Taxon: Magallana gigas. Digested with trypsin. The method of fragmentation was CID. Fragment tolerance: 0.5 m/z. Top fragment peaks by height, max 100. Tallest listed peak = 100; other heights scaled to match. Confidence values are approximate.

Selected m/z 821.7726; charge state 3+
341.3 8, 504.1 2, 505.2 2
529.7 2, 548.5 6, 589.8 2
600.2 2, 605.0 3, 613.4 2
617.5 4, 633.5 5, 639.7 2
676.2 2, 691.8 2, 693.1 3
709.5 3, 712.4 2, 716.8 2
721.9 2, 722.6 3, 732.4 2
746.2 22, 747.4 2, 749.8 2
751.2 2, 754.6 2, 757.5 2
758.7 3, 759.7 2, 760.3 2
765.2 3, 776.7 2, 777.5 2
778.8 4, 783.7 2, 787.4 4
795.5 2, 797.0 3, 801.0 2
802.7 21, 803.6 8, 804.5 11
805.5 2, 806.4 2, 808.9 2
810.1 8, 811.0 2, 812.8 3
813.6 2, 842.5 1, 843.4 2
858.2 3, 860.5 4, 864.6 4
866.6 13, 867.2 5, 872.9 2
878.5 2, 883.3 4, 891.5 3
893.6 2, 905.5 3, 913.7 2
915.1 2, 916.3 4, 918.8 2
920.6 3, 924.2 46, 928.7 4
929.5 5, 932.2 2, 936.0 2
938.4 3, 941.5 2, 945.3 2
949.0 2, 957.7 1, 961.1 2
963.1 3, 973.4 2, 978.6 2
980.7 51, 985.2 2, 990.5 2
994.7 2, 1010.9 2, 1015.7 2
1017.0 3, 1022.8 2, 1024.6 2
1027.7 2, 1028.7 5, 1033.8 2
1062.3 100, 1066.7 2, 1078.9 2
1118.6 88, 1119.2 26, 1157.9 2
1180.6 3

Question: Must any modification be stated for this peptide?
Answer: No, none.

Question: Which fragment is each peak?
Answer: {"1062.3": "y17 2+", "1118.6": "y18 2+", "980.7": "y16 2+", "924.2": "y15 2+", "746.2": "y18 3+", "802.7": "y13 2+", "866.6": "y14 2+", "341.3": "b3", "633.5": "y10 2+", "860.5": "b7", "617.5": "b5"}

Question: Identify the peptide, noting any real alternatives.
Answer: NILYIDQPQLGLPDREYFLR - 99%

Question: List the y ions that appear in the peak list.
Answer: y10, y13, y14, y15, y16, y17 and y18.